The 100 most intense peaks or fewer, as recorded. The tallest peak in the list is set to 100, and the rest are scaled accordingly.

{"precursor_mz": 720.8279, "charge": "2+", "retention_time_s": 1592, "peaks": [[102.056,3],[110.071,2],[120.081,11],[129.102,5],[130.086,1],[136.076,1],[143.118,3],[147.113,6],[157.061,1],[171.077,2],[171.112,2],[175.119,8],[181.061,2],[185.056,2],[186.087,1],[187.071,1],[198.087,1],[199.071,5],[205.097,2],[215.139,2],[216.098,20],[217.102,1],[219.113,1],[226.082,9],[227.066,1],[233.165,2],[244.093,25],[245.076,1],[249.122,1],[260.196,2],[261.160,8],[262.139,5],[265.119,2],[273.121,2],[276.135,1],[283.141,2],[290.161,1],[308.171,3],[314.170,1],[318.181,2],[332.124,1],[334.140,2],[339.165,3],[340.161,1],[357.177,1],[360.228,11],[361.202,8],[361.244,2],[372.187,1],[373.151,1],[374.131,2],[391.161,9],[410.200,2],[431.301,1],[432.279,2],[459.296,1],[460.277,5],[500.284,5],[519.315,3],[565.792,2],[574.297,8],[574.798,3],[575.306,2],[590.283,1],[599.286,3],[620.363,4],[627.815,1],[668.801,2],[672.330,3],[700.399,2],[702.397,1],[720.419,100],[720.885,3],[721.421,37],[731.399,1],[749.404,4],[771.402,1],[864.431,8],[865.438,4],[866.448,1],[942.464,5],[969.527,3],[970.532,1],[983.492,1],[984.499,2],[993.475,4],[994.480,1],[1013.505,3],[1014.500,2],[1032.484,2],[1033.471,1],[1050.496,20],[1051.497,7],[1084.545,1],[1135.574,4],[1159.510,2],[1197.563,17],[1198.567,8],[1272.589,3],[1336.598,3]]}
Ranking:
1. NEFGEDETSATLK 99%
Bond coverage: 11 of 12 | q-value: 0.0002 | Species: Psylliodes chrysocephalus | Measured neutral mass: 1439.641 Da | Order taken from the database: N1-E2
Explained peaks: imm. E 102.056 | imm. F 120.081 | y1-H2O 129.102 | y1-NH3 130.086 | y1 147.113 | int. GE 187.071 | int. FG 205.097 | int. TL 215.139 | a2 216.098 | a2+i 217.102 | b2-H2O 226.082 | b2-NH3 227.066 | b2 244.093 | int. ED 245.076 | y2 260.196 | int. EFG 334.140 | y3 361.244 | b3-H2O 373.151 | b3-NH3 374.131 | b3 391.161 | y4 432.279 | y5 519.315 | y11-H2O²⁺ 590.283 | y11²⁺ 599.286 | y6 620.363 | y7-H2O 731.399 | y7 749.404 | y8 864.431 | y8+i 865.438 | y8+2i 866.448 | y9 993.475 | y9+i 994.480 | y10-H2O 1032.484 | y10-NH3 1033.471 | y10 1050.496 | y10+i 1051.497 | y11 1197.563 | y11+i 1198.567

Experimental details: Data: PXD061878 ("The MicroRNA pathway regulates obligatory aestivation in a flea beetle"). Taxonomy: Psylliodes chrysocephalus. Sample conditions: material: whole body, adult females (pool of 4). The proteins had been digested by trypsin. Peptides were fragmented with HCD and the spectra were recorded on Q Exactive.